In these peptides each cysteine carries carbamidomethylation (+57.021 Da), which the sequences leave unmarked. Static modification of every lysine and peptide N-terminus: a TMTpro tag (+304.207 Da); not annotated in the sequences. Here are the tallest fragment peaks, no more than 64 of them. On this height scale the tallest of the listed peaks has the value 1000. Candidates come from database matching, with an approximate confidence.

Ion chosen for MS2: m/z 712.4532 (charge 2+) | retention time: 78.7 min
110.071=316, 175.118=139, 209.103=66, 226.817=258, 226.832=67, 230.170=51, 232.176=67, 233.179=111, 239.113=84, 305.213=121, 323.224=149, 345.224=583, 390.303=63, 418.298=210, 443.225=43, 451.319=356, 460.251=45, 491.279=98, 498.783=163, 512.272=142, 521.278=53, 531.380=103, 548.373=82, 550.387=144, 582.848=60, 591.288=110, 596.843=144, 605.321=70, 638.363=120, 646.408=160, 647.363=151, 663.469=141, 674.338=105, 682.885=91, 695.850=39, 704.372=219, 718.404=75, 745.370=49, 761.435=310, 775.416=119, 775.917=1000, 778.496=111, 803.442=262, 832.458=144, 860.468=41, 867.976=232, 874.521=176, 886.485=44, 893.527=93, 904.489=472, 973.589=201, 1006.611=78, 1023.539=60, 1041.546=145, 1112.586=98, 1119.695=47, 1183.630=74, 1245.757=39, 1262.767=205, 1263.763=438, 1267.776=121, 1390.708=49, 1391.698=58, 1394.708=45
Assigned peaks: y1 at 451.319; y2 at 550.387; y3 at 663.469; y4 at 778.496; y5 at 893.527; y6 at 1006.611; b1 at 418.298; b2 at 531.380; b3 at 646.408; b4 at 761.435; b5 at 874.521; b6 at 973.589; a1 at 390.303; tag ion at 305.213
Match: LIDDIVK, probable
PTMs: only the fixed ones; Error: -1.7 ppm; Intensity explained: 23%

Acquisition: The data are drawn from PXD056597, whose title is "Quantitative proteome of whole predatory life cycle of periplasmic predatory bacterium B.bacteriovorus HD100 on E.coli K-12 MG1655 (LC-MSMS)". Taxonomy: Bdellovibrio bacteriovorus HD100. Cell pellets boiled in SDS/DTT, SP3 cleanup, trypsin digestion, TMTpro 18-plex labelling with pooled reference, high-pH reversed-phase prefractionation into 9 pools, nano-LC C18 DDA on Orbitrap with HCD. Sample details: strain: HD100 and K-12 MG1655; material: cell pellet; genotype: wild type; medium: Ca/HEPES buffer. Peptides were generated by digestion with trypsin. Data were collected on Orbitrap Fusion Lumos.